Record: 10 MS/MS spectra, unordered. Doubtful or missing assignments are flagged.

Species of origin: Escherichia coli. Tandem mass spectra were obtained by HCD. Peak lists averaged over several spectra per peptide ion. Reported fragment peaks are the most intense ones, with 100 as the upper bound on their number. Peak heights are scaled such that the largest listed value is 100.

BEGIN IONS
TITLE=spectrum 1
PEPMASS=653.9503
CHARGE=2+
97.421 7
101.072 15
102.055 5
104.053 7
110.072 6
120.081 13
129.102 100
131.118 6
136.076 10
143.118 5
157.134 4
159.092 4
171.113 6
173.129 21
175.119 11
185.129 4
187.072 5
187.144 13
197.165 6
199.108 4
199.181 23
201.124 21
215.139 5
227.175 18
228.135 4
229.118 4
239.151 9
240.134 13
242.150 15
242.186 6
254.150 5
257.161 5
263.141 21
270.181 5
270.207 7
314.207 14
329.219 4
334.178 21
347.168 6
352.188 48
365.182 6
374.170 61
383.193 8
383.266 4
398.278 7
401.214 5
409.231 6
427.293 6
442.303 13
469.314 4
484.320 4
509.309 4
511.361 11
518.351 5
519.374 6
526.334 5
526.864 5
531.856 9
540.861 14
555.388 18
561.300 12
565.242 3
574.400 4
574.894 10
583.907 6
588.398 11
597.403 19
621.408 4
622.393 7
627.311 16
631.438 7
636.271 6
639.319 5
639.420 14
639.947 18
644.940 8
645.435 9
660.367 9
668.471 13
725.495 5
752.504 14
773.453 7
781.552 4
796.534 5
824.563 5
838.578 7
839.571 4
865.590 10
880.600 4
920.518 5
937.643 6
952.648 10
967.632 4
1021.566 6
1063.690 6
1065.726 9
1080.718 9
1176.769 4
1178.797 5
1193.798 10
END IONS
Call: LLISRLIPLLR
Posterior probability: 99%
Elemental formula: C62H115N17O13
Ions assigned:
- 175.12: y1
- 880.60: y7
- 967.63: y8
- 484.32: y8^2+
- 1080.72: y9
- 540.86: y9^2+
- 1193.80: y10
- 597.40: y10^2+
- 227.18: b2
- 1063.69: y9-NH3
- 531.86: y9-H2O^2+
- 1176.77: y10-NH3
- 588.40: y10-H2O^2+
- 199.18: a2
- 644.94: prec-H2O^2+
- 645.44: prec-NH3^2+

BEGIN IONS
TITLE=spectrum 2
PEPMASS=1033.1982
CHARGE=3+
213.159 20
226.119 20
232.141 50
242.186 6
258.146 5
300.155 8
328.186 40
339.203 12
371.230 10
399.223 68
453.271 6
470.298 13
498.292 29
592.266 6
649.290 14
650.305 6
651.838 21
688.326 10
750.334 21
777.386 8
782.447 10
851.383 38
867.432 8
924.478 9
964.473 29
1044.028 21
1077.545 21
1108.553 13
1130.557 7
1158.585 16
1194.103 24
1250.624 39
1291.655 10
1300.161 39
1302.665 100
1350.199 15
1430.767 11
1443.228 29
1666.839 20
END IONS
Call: LVDAVVNAVEHYN[Deamidated]EIKPQLLTTGGTSDGR
Posterior probability: 55%
Alternatives: LVDAVVN[Deamidated]AVEHYNEIKPQLLTTGGTSDGR - 45%
Localization is not certain.
Ions assigned (best match):
- 232.14: y2
- 592.27: y6
- 649.29: y7
- 750.33: y8
- 851.38: y9
- 964.47: y10
- 1077.55: y11
- 1302.67: y13
- 651.84: y13^2+
- 1430.77: y14
- 1158.59: y21^2+
- 1194.10: y22^2+
- 1350.20: y25^2+
- 1443.23: y27^2+
- 213.16: b2
- 328.19: b3
- 399.22: b4
- 498.29: b5
- 782.45: b8
- 1291.66: y24-H2O^2+
- 371.23: a4
- 470.30: a5
- 226.12: int PQ
- 242.19: int IK
- 300.16: int AVE
- 339.20: int PQL

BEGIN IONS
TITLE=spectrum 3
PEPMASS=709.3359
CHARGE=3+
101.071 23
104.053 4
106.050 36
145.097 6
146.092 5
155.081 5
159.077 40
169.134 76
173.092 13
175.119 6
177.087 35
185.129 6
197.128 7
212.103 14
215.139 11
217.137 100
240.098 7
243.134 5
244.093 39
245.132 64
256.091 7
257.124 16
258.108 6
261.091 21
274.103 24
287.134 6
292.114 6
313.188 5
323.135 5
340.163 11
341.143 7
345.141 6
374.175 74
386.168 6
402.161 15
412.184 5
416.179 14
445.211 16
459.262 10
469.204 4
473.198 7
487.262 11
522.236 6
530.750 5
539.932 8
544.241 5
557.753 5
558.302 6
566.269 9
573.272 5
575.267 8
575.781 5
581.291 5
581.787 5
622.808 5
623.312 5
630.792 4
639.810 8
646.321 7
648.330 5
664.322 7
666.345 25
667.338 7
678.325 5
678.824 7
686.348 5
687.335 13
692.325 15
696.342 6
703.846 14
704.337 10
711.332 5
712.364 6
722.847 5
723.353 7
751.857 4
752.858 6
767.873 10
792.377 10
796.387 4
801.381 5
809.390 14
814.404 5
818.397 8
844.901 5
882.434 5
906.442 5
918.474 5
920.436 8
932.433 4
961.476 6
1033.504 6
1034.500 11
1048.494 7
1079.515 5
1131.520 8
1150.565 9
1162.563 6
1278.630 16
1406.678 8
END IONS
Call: LMEIAQQQHAQQQTAGADAS
Posterior probability: 99%
Elemental formula: C86H140N28O33S
Ions assigned:
- 106.05: y1
- 177.09: y2
- 292.11: y3
- 245.13: b2
- 374.18: b3
- 487.26: b4
- 558.30: b5
- 686.35: b6
- 814.40: b7
- 1079.52: b9
- 1150.57: b10
- 575.78: b10^2+
- 1278.63: b11
- 639.81: b11^2+
- 1406.68: b12
- 703.85: b12^2+
- 767.87: b13^2+
- 818.40: b14^2+
- 882.43: b16^2+
- 159.08: y2-H2O
- 274.10: y3-H2O
- 345.14: y4-H2O
- 402.16: y5-H2O
- 473.20: y6-H2O
- 932.43: y18-H2O^2+
- 796.39: b7-H2O
- 809.39: b14-H2O^2+
- 844.90: b15-H2O^2+
- 217.14: a2
- 459.26: a4
- 145.10: int TA-CO
- 155.08: int TA-H2O
- 173.09: int TA
- 185.13: int IA
- 215.14: int EI-CO
- 243.13: int EI
- 244.09: int GAD
- 257.12: int QQ
- 258.11: int ADA
- 261.09: int ME
- 313.19: int IAQ
- 445.21: int MEIA
- 522.24: int QQQH
- 101.07: immonium Q
- 104.05: immonium M
- 704.34: b12^2+ M+1

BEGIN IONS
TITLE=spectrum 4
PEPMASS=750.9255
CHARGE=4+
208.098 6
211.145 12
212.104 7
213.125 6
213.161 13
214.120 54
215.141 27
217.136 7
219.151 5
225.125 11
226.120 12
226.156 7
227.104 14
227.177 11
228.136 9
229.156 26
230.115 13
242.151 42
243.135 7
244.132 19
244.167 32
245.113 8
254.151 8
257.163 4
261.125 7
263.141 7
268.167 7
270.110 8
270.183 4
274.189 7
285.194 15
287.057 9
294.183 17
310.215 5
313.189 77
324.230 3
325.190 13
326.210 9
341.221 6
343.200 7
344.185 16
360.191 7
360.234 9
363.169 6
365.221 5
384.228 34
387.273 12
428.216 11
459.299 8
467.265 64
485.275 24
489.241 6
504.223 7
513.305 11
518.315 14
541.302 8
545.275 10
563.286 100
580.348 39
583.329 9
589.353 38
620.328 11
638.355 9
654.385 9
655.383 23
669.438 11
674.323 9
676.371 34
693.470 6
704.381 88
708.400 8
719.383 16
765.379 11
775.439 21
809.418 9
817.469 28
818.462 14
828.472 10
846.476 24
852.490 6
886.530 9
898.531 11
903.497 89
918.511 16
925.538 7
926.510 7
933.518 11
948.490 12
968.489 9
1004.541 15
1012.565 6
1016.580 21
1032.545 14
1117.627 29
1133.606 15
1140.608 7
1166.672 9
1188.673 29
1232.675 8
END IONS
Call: LQADIIKIDGVFVKDIVTNTLDAMIVR
Posterior probability: 99%
Elemental formula: C135H230N34O40S
Ions assigned:
- 274.19: y2
- 387.27: y3
- 518.32: y4
- 589.35: y5
- 704.38: y6
- 817.47: y7
- 918.51: y8
- 1133.61: y10
- 1232.68: y11
- 242.15: b2
- 313.19: b3
- 428.22: b4
- 541.30: b5
- 654.39: b6
- 828.47: b15^2+
- 257.16: y2-NH3
- 344.19: y6-NH3^2+
- 225.13: b2-NH3
- 285.19: a3
- 513.31: a5
- 343.20: int VKD
- 818.46: y7 M+1

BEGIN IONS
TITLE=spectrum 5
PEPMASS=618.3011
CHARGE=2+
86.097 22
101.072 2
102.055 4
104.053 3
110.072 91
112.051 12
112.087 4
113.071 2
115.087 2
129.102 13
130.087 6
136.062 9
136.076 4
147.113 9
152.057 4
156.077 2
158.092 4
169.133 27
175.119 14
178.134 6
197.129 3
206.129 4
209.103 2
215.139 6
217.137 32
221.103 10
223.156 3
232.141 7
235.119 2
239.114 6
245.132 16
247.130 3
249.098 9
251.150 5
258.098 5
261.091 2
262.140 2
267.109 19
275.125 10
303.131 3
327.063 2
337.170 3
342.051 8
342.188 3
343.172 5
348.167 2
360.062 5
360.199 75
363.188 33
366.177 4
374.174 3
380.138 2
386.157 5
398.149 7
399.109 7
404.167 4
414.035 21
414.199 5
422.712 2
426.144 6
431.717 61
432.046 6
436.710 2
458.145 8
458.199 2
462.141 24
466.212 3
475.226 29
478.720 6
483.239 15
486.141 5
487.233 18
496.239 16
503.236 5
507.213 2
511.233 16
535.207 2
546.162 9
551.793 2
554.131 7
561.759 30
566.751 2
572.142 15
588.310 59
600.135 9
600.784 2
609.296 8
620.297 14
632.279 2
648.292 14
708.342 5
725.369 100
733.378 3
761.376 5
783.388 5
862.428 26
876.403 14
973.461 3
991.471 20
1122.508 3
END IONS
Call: LMEHHLDQGR
Posterior probability: 99%
Elemental formula: C51H82N18O16S
Ions assigned:
- 175.12: y1
- 232.14: y2
- 360.20: y3
- 475.23: y4
- 588.31: y5
- 725.37: y6
- 363.19: y6^2+
- 862.43: y7
- 431.72: y7^2+
- 991.47: y8
- 496.24: y8^2+
- 1122.51: y9
- 561.76: y9^2+
- 245.13: b2
- 374.17: b3
- 511.23: b4
- 648.29: b5
- 761.38: b6
- 876.40: b7
- 158.09: y1-NH3
- 342.19: y3-H2O
- 343.17: y3-NH3
- 458.20: y4-NH3
- 708.34: y6-NH3
- 422.71: y7-H2O^2+
- 973.46: y8-H2O
- 487.23: y8-H2O^2+
- 217.14: a2
- 483.24: a4
- 620.30: a5
- 733.38: a6
- 609.30: prec-H2O^2+
- 223.16: int HL-CO
- 239.11: int EH-CO
- 247.13: int HH-CO
- 249.10: int EH-H2O
- 251.15: int HL
- 261.09: int ME
- 267.11: int EH
- 275.13: int HH
- 366.18: int HLD
- 380.14: int MEH-H2O
- 386.16: int EHH-H2O
- 398.15: int MEH
- 404.17: int EHH
- 414.20: int LDQG
- 503.24: int HHLD
- 535.21: int MEHH
- 86.10: immonium L/I
- 101.07: immonium Q
- 102.06: immonium E
- 104.05: immonium M
- 110.07: immonium H
- 112.09: immonium R-NH3

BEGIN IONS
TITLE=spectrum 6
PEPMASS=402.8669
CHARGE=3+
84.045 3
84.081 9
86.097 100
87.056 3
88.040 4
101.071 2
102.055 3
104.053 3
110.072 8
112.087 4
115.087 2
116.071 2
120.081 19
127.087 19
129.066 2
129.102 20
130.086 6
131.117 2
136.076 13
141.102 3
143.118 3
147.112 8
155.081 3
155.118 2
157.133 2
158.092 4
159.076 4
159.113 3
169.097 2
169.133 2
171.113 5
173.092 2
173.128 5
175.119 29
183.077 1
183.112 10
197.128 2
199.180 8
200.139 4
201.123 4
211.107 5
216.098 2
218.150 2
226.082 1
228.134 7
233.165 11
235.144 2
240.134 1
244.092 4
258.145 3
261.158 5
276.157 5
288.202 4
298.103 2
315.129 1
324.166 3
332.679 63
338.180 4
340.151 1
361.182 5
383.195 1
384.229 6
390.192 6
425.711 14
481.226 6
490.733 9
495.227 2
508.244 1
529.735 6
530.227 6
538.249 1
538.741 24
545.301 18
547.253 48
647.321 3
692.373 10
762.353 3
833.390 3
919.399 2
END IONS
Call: LNEADFRGER
Posterior probability: 99%
Elemental formula: C50H79N17O18
Ions assigned:
- 175.12: y1
- 361.18: y3
- 332.68: y5^2+
- 390.19: y6^2+
- 425.71: y7^2+
- 547.25: y9^2+
- 228.13: b2
- 158.09: y1-NH3
- 647.32: y5-NH3
- 324.17: y5-NH3^2+
- 762.35: y6-NH3
- 833.39: y7-NH3
- 481.23: y8-H2O^2+
- 538.25: y9-H2O^2+
- 538.74: y9-NH3^2+
- 211.11: b2-NH3
- 340.15: b3-NH3
- 200.14: a2
- 216.10: int NE-CO
- 226.08: int NE-H2O
- 244.09: int NE
- 315.13: int NEA
- 84.05: immonium E-H2O
- 86.10: immonium L/I
- 87.06: immonium N
- 88.04: immonium D
- 102.06: immonium E
- 112.09: immonium R-NH3
- 120.08: immonium F

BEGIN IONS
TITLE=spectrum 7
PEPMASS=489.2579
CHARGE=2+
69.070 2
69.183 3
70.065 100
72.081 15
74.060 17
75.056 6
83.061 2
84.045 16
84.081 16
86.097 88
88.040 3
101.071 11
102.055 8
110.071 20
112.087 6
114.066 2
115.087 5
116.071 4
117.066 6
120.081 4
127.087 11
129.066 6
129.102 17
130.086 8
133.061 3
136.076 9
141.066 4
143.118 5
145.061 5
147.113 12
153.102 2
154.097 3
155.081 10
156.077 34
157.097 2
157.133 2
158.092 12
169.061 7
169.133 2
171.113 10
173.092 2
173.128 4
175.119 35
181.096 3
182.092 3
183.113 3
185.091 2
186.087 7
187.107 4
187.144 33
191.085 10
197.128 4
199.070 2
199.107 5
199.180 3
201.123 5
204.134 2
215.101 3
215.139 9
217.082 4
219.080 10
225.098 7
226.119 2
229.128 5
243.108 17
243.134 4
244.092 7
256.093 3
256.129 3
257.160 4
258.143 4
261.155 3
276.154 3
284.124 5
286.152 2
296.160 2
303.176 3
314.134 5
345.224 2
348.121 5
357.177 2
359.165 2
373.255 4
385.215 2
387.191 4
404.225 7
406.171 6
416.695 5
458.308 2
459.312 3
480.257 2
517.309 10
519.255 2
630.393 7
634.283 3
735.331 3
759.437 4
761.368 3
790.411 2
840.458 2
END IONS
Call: M[Oxidation]AEILTGAR
Posterior probability: 99%
Elemental formula: C40H72N12O14S
Ions assigned:
- 175.12: y1
- 303.18: y3
- 404.23: y4
- 517.31: y5
- 630.39: y6
- 759.44: y7
- 219.08: b2
- 348.12: b3
- 158.09: y1-NH3
- 229.13: y2-NH3
- 286.15: y3-NH3
- 155.08: b2-CH4SO
- 284.12: b3-CH4SO
- 191.09: a2
- 480.26: prec-H2O^2+
- 74.06: immonium T
- 84.05: immonium E-H2O
- 86.10: immonium L/I
- 102.06: immonium E
- 112.09: immonium R-NH3

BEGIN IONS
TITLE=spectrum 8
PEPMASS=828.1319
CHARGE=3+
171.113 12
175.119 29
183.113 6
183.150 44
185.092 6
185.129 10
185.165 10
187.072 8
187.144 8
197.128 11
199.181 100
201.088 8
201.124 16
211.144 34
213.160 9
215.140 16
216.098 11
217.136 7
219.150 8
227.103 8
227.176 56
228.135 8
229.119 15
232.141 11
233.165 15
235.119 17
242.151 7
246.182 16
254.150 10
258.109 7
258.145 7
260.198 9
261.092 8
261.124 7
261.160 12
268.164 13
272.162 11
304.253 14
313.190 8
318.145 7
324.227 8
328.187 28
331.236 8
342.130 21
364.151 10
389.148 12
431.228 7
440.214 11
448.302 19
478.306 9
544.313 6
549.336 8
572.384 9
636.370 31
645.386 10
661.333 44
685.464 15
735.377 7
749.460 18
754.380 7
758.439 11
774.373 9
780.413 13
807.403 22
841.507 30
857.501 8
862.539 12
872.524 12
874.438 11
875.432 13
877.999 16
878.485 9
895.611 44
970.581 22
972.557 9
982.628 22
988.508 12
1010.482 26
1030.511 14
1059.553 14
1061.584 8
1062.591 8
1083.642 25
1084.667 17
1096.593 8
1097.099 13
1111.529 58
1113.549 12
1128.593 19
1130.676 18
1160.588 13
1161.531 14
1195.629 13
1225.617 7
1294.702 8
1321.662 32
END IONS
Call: LLMEQLPHLLVEGM[Oxidation]LISAFALK
Posterior probability: 99%
Elemental formula: C115H192N26O30S2
Ions assigned:
- 260.20: y2
- 331.24: y3
- 478.31: y4
- 549.34: y5
- 636.37: y6
- 749.46: y7
- 862.54: y8
- 1195.63: y11
- 1294.70: y12
- 878.00: y16^2+
- 1128.59: y20^2+
- 227.18: b2
- 199.18: a2
- 254.15: int ISA-H2O
- 272.16: int ISA
- 318.15: int GM[Oxidation]L
- 389.15: int MEQ
- 431.23: int GM[Oxidation]LI
- 878.49: y16^2+ M+1

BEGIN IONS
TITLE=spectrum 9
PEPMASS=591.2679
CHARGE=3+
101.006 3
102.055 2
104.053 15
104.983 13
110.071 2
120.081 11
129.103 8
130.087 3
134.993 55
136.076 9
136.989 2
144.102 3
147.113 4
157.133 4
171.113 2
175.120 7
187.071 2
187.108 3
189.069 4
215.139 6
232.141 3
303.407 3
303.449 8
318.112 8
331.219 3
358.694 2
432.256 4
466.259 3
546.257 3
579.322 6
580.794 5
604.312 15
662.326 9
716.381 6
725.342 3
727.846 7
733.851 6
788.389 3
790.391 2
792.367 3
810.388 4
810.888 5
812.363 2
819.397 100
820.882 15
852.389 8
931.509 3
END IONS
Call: MGEMYNDSKHFSIGR
Posterior probability: 99%
Elemental formula: C75H114N22O24S2
Ions assigned:
- 175.12: y1
- 232.14: y2
- 432.26: y4
- 579.32: y5
- 716.38: y6
- 358.69: y6^2+
- 931.51: y8
- 466.26: y8^2+
- 580.79: y10^2+
- 662.33: y11^2+
- 727.85: y12^2+
- 792.37: y13^2+
- 820.88: y14^2+
- 189.07: b2
- 318.11: b3
- 812.36: y14-NH3^2+
- 102.06: immonium E
- 104.05: immonium M
- 110.07: immonium H
- 120.08: immonium F
- 136.08: immonium Y

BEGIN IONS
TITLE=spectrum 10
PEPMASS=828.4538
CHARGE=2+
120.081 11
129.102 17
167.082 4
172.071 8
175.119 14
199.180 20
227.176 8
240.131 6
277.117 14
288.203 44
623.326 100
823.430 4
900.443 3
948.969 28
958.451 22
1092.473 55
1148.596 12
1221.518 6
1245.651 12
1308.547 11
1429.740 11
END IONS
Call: LLPSPPVEYLSGDIR
Posterior probability: 90%
Elemental formula: C76H122N18O23
Ions assigned:
- 175.12: y1
- 288.20: y2
- 823.43: y7
- 1148.60: y10
- 1245.65: y11
- 623.33: y11^2+
- 1429.74: y13
- 227.18: b2
- 199.18: a2